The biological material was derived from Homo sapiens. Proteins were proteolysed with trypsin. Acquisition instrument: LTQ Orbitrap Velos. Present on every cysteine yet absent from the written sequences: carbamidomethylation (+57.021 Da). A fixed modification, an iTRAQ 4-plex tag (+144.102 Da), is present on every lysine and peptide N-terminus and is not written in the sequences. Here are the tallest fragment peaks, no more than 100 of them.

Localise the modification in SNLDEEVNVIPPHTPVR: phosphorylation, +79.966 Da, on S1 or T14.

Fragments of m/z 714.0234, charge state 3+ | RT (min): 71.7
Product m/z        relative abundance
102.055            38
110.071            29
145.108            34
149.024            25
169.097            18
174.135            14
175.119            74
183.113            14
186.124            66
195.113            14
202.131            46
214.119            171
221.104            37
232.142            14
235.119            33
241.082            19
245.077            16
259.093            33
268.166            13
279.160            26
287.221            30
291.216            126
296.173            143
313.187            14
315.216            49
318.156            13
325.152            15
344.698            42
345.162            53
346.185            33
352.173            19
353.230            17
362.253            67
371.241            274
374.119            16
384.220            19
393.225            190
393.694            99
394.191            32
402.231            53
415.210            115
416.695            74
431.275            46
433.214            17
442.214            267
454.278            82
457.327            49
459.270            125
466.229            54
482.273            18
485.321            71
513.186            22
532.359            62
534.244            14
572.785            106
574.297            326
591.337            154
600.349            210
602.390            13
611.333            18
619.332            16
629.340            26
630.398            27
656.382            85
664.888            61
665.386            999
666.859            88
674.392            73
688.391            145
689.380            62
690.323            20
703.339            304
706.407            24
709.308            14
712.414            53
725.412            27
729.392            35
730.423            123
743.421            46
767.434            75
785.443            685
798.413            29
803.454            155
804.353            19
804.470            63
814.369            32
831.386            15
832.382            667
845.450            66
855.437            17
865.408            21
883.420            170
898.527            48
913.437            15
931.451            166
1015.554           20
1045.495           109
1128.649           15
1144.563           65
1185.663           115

Assigned site T14: SNLDEEVNVIPPHT(+79.97)PVR. b4 at 574.297, b5 at 703.339 and b6 at 832.382 can be matched with the modification on T14, but not with it on S1.

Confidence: 0.99
Identified fragments: 785.443 y7-H3PO4, 832.382 b6, 574.297 b4, 703.339 b5, 371.241 y3, 442.214 y7^2, 393.225 y7-H3PO4^2, 214.119 internal VN, 883.420 y7, 931.451 b7, 591.337 y5-H3PO4, 688.391 y6-H3PO4, 296.173 y5-H3PO4^2, 459.270 b3, 1045.495 b8, 454.278 y4-H3PO4, 175.119 y1, 186.124 y3^2, 1144.563 b9, 345.162 y5^2, 898.527 y8-H3PO4, 431.275 a3, 344.698 y6-H3PO4^2, 102.055 immonium E, 145.108 whole tag, 235.119 internal PH, 259.093 internal EE, 346.185 b2, 814.369 b6-H2O, 110.071 immonium H, 513.186 internal PPHT(+79.97), 865.408 y7-H2O, 241.082 internal EE-H2O, 353.230 y3-H2O, 374.119 internal DEE, 245.077 internal DE, 913.437 b7-H2O, 709.308 internal PPHT(+79.97)PV, 195.113 internal PP, 534.244 y4-H2O, 313.187 internal VNV, 232.142 b1